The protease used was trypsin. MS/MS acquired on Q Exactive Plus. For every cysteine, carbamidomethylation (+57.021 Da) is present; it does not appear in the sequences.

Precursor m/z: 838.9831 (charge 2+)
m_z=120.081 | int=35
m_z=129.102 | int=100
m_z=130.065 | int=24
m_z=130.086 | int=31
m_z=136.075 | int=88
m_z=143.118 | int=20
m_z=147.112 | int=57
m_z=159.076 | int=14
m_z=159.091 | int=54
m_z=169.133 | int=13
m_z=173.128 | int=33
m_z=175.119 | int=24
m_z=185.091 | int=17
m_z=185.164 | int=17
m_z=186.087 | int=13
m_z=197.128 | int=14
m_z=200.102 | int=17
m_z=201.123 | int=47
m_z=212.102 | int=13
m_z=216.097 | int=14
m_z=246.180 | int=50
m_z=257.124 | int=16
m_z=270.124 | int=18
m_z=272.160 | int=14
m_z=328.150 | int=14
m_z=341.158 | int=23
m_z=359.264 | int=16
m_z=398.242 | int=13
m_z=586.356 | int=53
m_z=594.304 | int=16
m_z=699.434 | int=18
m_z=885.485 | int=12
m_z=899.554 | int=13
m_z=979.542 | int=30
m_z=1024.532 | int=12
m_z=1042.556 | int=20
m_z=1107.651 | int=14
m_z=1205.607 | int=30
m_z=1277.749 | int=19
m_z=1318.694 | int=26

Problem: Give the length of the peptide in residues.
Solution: 16 residues in total.

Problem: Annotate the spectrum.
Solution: y(1) 147.112, y(2) 246.180, y(3) 359.264, y(9) 979.542, y(12) 1277.749, b(2) 201.123, b(3) 272.160, b(11) 1042.556, b(12) 1205.607, b(13) 1318.694, y(1)-H2O 129.102, y(1)-NH3 130.086, b(11)-H2O 1024.532, b(12)-H2O++ 594.304, a(2) 173.128, int(QG) 186.087, int(AQ) 200.102, int(AQG) 257.124, imm. Y 136.075

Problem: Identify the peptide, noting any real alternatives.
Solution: SLAQGLKGDATYLIVK (99%)

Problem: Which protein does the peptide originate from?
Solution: plastoquinol--plastocyanin reductase (PHATR_13358, B5Y3C9), residues 77 to 92.

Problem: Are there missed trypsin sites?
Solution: Yes; the enzyme missed 1, after K7.

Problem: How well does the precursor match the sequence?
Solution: Computed m/z 838.9827, giving +0.5 ppm error.